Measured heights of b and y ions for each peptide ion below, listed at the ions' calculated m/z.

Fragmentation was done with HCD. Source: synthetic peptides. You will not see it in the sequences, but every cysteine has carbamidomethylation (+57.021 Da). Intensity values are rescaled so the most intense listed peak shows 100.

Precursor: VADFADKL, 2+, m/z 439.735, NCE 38
132.102 | 35 <y1>
171.113 | 70 <b2>
260.197 | 100 <y2>
286.140 | 27 <b3>
375.224 | 48 <y3>
446.261 | 35 <y4>
593.329 | 30 <y5>
708.356 | 15 <y6>
779.393 | 16 <y7>

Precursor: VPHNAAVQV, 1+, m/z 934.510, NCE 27
334.187 | 13 <b3>
448.230 | 14 <b4>
519.267 | 14 <b5>
590.305 | 40 <b6>
601.330 | 7 <y6>
689.373 | 60 <b7>
738.389 | 100 <y7>
817.432 | 37 <b8>
835.442 | 21 <y8>

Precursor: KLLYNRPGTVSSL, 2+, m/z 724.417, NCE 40
132.102 | 19 <y1>
219.134 | 28 <y2>
242.186 | 21 <b2>
306.166 | 4 <y3>
355.270 | 13 <b3>
518.334 | 2 <b4>
522.303 | 6 <b9++>
547.285 | 17 <y10++>
571.838 | 2 <b10++>
615.354 | 6 <b11++>
632.377 | 4 <b5>
660.356 | 28 <y7>
788.478 | 9 <b6>
816.457 | 9 <y8>
930.500 | 34 <y9>
942.552 | 4 <b8>
1043.600 | 4 <b9>
1093.564 | 89 <y10>
1142.668 | 2 <b10>
1206.648 | 100 <y11>
1319.732 | 36 <y12>

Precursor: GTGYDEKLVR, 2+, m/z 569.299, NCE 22
159.076 | 11 <b2>
175.119 | 22 <y1>
274.187 | 10 <y2>
379.161 | 8 <b4>
380.222 | 5 <y6++>
387.271 | 14 <y3>
461.753 | 22 <y7++>
490.264 | 100 <y8++>
494.188 | 12 <b5>
515.366 | 18 <y4>
540.788 | 26 <y9++>
623.231 | 7 <b6>
644.409 | 27 <y5>
751.326 | 5 <b7>
759.436 | 38 <y6>
864.410 | 6 <b8>
922.499 | 6 <y7>
963.478 | 18 <b9>
979.521 | 21 <y8>

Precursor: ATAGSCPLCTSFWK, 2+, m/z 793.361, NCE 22
147.113 | 8 <y1>
173.092 | 6 <b2>
301.151 | 7 <b4>
333.192 | 11 <y2>
388.183 | 13 <b5>
480.261 | 6 <y3>
519.758 | 2 <y8++>
548.213 | 23 <b6>
567.293 | 10 <y4>
599.773 | 12 <y9++>
643.289 | 3 <y10++>
668.340 | 12 <y5>
671.800 | 17 <y11++>
707.318 | 70 <y12++>
757.842 | 12 <y13++>
758.350 | 12 <b8>
828.371 | 16 <y6>
918.381 | 5 <b9>
941.455 | 3 <y7>
1019.428 | 3 <b10>
1038.508 | 100 <y8>
1106.460 | 2 <b11>
1198.538 | 31 <y9>
1253.529 | 4 <b12>
1285.570 | 12 <y10>
1342.592 | 14 <y11>
1413.629 | 7 <y12>
1439.608 | 3 <b13>

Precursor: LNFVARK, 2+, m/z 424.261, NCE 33
147.113 | 6 <y1>
228.134 | 43 <b2>
303.214 | 4 <y2>
310.698 | 7 <y5++>
367.719 | 9 <y6++>
374.251 | 44 <y3>
375.203 | 4 <b3>
473.319 | 62 <y4>
620.388 | 100 <y5>
734.431 | 60 <y6>

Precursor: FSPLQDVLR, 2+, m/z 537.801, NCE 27
175.119 | 2 <y1>
235.108 | 8 <b2>
387.271 | 2 <y3>
420.751 | 100 <y7++>
464.267 | 8 <y8++>
502.298 | 5 <y4>
630.357 | 15 <y5>
743.441 | 6 <y6>
840.494 | 26 <y7>
927.526 | 2 <y8>

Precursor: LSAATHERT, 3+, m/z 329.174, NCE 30
120.066 | 4 <y1>
201.123 | 9 <b2>
271.638 | 81 <y4++>
276.167 | 23 <y2>
322.162 | 58 <y5++>
357.680 | 43 <y6++>
393.199 | 29 <y7++>
405.209 | 58 <y3>
436.715 | 22 <y8++>
542.268 | 100 <y4>
643.316 | 82 <y5>
714.353 | 89 <y6>
785.390 | 5 <y7>

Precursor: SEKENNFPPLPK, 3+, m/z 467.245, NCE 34
147.113 | 10 <y1>
173.092 | 1 <b3++>
217.082 | 8 <b2>
244.166 | 62 <y2>
276.181 | 17 <y5++>
345.177 | 3 <b3>
351.656 | 4 <b6++>
357.250 | 5 <y3>
454.302 | 26 <y4>
474.219 | 5 <b4>
551.355 | 100 <y5>
588.262 | 10 <b5>
698.424 | 3 <y6>
702.305 | 24 <b6>

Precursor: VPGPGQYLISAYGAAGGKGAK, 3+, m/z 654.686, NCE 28
147.113 | 18 <y1>
197.128 | 12 <b2>
218.150 | 6 <y2>
254.150 | 7 <b3>
275.171 | 7 <y3>
358.706 | 16 <y9++>
440.238 | 17 <y10++>
460.288 | 11 <y5>
475.756 | 7 <y11++>
517.309 | 39 <y6>
519.272 | 17 <y12++>
536.283 | 6 <b6>
575.814 | 6 <y13++>
588.346 | 33 <y7>
659.383 | 34 <y8>
699.346 | 20 <b7>
716.405 | 100 <y9>
812.430 | 48 <b8>
854.954 | 9 <y18++>
879.468 | 43 <y10>
883.465 | 41 <y19++>
925.514 | 26 <b9>
931.992 | 19 <y20++>
950.505 | 18 <y11>
1012.546 | 12 <b10>
1037.537 | 21 <y12>
1083.583 | 37 <b11>